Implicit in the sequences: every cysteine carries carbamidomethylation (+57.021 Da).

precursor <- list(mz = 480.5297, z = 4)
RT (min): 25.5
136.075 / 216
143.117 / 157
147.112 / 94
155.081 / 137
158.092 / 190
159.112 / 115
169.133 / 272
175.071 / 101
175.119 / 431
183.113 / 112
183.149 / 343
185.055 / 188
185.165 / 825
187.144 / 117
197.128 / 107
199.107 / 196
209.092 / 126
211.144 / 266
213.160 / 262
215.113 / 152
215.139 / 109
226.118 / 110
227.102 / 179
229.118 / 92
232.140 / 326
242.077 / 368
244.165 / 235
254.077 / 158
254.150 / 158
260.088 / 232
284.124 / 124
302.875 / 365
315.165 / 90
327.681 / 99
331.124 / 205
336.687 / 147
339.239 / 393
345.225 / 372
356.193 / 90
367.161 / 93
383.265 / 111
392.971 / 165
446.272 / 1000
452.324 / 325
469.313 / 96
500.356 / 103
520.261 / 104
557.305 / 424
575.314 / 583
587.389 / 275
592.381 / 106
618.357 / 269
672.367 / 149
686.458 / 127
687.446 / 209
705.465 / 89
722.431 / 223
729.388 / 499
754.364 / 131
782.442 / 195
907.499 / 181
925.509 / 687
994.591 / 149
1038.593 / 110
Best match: VLDSGAPIKIPVGPETLGR, almost certain, 99%
Monoisotopic mass: 1918.0888 Da
Bond coverage: 10 of 18
Organism: Mus musculus
Labelled peaks: 446.27 [y4+], 185.17 [a2+], 925.51 [y9+], 575.31 [y5+], 729.39 [y7+], 175.12 [y1+], 557.31 [y5-H2O+], 339.24 [internal-PIK], 345.23 [y3+], 242.08 [internal-DSG-H2O], 183.15 [internal-PI-CO], 232.14 [y2+], 452.32 [internal-PIKI], 169.13 [internal-PV-CO], 211.14 [internal-PI], 213.16 [b2+], 260.09 [internal-DSG], 331.12 [internal-DSGA], 199.11 [internal-PE-CO], 158.09 [y1-NH3+], 907.50 [y9-H2O+], 227.10 [internal-PE], 254.15 [internal-PVG], 215.11 [y2-NH3+], 672.37 [y6+], 994.59 [b10+], 336.69 [y6++], 155.08 [internal-GP], 209.09 [internal-PE-H2O], 284.12 [internal-GPE], 187.14 [internal-TL-CO], 226.12 [internal-GAP], 1038.59 [y10+], 215.14 [internal-TL], 197.13 [internal-PV], 327.68 [y6-H2O++], 229.12 [internal-LD], 356.19 [y7-H2O++]

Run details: Species of origin: Mus musculus. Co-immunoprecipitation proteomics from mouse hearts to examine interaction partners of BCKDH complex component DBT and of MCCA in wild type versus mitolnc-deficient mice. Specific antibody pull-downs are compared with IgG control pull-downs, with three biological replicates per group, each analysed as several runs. Conditions of this sample: genotype: wild type; treatment: IgG control pull-down. Proteins were digested with trypsin. The mass spectrometer used was Q Exactive, with HCD as the fragmentation method.